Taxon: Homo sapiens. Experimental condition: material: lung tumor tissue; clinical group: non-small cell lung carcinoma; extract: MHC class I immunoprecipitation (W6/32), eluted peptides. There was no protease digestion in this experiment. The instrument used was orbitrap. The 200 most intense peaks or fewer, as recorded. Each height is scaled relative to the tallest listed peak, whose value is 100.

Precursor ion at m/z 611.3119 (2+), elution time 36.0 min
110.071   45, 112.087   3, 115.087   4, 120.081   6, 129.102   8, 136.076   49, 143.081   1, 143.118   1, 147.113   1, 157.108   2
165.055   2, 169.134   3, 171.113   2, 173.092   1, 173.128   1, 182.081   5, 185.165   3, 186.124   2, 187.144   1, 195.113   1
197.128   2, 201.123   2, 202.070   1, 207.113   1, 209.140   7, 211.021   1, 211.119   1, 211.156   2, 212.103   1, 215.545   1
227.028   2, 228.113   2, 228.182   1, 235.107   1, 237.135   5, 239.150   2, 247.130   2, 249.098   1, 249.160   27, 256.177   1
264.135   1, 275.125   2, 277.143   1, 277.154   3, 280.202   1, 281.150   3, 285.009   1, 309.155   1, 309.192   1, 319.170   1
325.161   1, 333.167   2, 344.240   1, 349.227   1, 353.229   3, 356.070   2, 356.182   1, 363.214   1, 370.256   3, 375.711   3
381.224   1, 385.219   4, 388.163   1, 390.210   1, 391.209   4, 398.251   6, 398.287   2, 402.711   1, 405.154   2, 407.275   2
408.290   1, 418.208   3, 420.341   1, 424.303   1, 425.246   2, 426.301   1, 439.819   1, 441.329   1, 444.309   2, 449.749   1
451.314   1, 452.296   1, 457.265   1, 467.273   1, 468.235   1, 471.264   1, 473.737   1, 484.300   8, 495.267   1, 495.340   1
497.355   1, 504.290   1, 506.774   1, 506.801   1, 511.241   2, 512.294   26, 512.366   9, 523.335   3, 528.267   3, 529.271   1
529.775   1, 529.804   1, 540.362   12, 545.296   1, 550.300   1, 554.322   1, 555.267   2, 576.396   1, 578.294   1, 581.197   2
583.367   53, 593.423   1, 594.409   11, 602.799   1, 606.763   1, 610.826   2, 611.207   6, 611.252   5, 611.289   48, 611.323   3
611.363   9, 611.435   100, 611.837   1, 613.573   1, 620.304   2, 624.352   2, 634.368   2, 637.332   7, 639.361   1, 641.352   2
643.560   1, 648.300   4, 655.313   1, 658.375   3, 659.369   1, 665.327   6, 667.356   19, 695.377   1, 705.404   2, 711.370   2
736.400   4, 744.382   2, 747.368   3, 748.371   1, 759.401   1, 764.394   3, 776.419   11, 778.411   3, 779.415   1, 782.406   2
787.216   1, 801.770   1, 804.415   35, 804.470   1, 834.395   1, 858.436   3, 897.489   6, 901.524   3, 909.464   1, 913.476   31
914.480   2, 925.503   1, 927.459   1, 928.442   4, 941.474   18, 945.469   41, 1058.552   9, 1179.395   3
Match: YISFRHHVY
Estimated confidence: very strong, 99%
Modified residues: none; Molecular formula: C59H80N16O13; Calculated mass: 1220.6091 Da; Error: +0.1 ppm; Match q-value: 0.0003; Species: Homo sapiens; Measured neutral mass: 1220.609 Da
Peaks accounted for: 136.08: imm Y, 110.07: imm H, 945.47: y7, 804.42: b6, 913.48: a7, 249.16: a2, 667.36: b5, 941.47: b7, 776.42: a6, 1058.55: y8, 209.14: internal HV-CO, 120.08: imm F, 237.14: internal HV, 182.08: y1, 391.21: internal SFR, 928.44: y7-NH3, 528.27: internal SFRH, 277.15: b2, 858.44: y6, 112.09: imm R-NH3, 281.15: y2, 418.21: y3, 914.48: a7 iso1, 201.12: internal IS, 555.27: y4, 711.37: y5, 247.13: internal HH-CO, 275.13: internal HH, 927.46: y7-H2O, 529.78: y8++, 602.80: p-NH3++, 639.36: a5, 173.13: internal IS-CO, 207.11: internal SF-CO, 578.29: internal FRHH, 504.29: internal ISFR, 235.11: internal SF, 402.71: b6++, 529.27: internal SFRH iso1